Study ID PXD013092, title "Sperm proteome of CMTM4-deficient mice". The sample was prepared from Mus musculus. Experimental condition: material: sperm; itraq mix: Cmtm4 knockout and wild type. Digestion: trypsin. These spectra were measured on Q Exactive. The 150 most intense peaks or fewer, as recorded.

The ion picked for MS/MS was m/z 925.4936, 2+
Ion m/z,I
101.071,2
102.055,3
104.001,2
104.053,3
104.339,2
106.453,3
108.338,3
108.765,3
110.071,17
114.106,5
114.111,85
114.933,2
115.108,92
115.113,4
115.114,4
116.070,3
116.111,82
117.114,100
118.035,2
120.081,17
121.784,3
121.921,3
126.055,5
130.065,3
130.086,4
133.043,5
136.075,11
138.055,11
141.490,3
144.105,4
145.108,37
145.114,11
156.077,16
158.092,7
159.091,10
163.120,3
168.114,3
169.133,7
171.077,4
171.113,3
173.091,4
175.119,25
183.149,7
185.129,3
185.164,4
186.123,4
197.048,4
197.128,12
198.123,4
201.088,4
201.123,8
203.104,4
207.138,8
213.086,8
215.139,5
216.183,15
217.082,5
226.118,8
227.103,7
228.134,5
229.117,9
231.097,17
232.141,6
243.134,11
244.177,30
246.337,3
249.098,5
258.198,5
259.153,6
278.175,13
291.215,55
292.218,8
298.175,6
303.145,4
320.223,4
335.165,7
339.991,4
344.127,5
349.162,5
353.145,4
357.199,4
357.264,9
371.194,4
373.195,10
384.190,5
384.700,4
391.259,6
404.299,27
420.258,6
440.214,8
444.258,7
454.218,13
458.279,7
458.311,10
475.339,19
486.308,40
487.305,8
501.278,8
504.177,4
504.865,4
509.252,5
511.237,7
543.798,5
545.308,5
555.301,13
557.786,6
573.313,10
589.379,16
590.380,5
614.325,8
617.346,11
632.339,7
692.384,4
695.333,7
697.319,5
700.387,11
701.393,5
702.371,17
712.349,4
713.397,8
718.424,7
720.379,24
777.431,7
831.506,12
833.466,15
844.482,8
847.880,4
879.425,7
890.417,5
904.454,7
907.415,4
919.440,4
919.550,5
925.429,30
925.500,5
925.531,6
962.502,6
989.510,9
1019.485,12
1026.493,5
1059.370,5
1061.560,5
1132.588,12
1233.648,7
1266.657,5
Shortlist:
#1 [+144.1021]-VLEMTADDLENALK[+144.1021], 99%
Theoretical neutral mass: 1848.9747 Da
Mass error: -1.1 ppm
Matched intensity: 48%
Bonds covered: 12 of 13
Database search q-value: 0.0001
Observed mass: 1848.973 Da
Stretches of unproven order: T5-A6
Peak labels: 102.055 [imm. E], 104.053 [imm. M], 114.106 [tag reporter], 114.111 [tag reporter], 115.108 [tag reporter], 115.113 [tag reporter], 115.114 [tag reporter], 116.111 [tag reporter], 117.114 [tag reporter], 145.108 [whole tag], 216.183 [a1], 244.177 [b1], 291.215 [y1], 292.218 [y1 isotope], 357.264 [b2], 404.299 [y2], 458.311 [a3], 475.339 [y3], 486.308 [b3], 589.379 [y4], 590.380 [y4 isotope], 617.346 [b4], 700.387 [b5-H2O], 701.393 [b5-H2O isotope], 718.424 [y5], 831.506 [y6], 904.454 [b7], 925.500 [p++], 1019.485 [b8], 1061.560 [y8], 1233.648 [y10]